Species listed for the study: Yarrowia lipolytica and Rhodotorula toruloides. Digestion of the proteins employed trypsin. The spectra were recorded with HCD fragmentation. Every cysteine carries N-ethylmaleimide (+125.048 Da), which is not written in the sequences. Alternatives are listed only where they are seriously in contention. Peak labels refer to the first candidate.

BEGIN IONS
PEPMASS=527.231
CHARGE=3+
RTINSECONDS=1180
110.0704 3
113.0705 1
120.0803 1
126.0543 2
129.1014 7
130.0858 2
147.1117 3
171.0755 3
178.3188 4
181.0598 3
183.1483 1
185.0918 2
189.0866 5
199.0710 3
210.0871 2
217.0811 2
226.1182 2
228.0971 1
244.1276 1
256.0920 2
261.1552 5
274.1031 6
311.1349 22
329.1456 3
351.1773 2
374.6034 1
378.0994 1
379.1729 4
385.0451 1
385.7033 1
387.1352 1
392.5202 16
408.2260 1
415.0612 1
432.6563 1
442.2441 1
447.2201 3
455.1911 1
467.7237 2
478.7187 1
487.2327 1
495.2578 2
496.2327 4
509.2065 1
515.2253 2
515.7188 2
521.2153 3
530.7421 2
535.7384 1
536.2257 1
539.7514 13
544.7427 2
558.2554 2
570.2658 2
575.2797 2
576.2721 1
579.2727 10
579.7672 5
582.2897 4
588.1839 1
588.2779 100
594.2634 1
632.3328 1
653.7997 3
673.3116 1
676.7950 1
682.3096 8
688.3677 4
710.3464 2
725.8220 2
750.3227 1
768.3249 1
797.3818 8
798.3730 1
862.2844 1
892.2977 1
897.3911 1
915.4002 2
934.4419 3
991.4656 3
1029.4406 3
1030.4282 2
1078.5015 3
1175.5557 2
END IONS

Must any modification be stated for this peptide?
The answer is no.

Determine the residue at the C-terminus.
It is lysine (K).

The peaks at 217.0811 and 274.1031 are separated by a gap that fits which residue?
Measured gap 57.0220 versus residue mass 57.0215: a match to glycine (G).

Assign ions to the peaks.
mz,ion
147.1117,y1
261.1552,y2
408.2260,y3
495.2578,y4
582.2897,y5
710.3464,y6
797.3818,y7
934.4419,y8
467.7237,y8^2
991.4656,y9
496.2327,y9^2
1078.5015,y10
539.7514,y10^2
1175.5557,y11
588.2779,y11^2
653.7997,y12^2
682.3096,y13^2
217.0811,b2
274.1031,b3
129.1014,y1-H2O
130.0858,y1-NH3
244.1276,y2-NH3
487.2327,y9-H2O^2
530.7421,y10-H2O^2
579.2727,y11-H2O^2
579.7672,y11-NH3^2
673.3116,y13-H2O^2
199.0710,b2-H2O
256.0920,b3-H2O
387.1352,b4-H2O
189.0866,a2
185.0918,int(PS)
379.1729,int(PSGH)
594.2634,int(PSGHSQ)
110.0704,Imm-H
120.0803,Imm-F

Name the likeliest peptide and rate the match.
SEGMPSGHSQSSFNK
Confidence in the match: firm

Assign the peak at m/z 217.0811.
It is b2 at m/z 217.0811: the first 2 residues (SE), charge 1+.

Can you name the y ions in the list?
y1, y2, y3, y4, y5, y6, y7, y8, y9, y10, y11, y12 and y13.

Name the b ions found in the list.
b2 and b3.

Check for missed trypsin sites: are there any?
Zero missed sites.